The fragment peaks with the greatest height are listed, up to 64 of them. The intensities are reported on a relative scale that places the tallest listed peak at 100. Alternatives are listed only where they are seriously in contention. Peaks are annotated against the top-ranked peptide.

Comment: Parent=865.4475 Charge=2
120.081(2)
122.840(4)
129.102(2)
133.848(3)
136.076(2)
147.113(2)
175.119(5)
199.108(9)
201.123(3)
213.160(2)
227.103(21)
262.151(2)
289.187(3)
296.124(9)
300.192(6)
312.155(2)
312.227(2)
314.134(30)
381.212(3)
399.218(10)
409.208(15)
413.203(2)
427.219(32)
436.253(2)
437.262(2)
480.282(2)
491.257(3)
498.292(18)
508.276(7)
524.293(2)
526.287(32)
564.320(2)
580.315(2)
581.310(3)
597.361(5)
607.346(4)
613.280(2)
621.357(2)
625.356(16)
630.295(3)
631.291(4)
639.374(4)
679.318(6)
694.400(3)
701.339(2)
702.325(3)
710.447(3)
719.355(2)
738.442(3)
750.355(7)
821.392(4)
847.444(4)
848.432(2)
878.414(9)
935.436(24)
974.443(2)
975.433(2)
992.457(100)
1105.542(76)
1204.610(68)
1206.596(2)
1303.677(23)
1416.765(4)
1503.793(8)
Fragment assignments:
- y1, 175.12
- y2, 262.15
- y5, 491.26
- y7, 679.32
- y8, 750.36
- y9, 821.39
- y10, 878.41
- y11, 935.44
- y12, 992.46
- y13, 1105.54
- y14, 1204.61
- y15, 1303.68
- y16, 1416.77
- y17, 1503.79
- b2, 227.10
- b3, 314.13
- b4, 427.22
- b5, 526.29
- b6, 625.36
- b7, 738.44
- y12-H2O, 974.44
- y12-NH3, 975.43
- b3-H2O, 296.12
- b4-H2O, 409.21
- b5-H2O, 508.28
- b6-H2O, 607.35
- a2, 199.11
- a5, 498.29
- a6, 597.36
- a7, 710.45
- internal SL, 201.12
- internal LV, 213.16
- internal SLV, 300.19
- internal LVV, 312.23
Ranking: {"PESLVVLGGGAAGMSAASR": "99%"}
PTMs: none; Formula: C72H124N22O25S; Theoretical neutral mass: 1728.8829 Da; Explained intensity: 87%; Bond coverage: 14 of 18; Measured neutral mass: 1728.880 Da; Stretches of unproven order: P1-E2, G13-M14, S15-A17

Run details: Recorded for this sample: organism: Metallosphaera javensis; material: whole cells; treatment: none (host monoculture). Digestion protease: trypsin. Fragmentation: HCD; instrument: Orbitrap Exploris 480.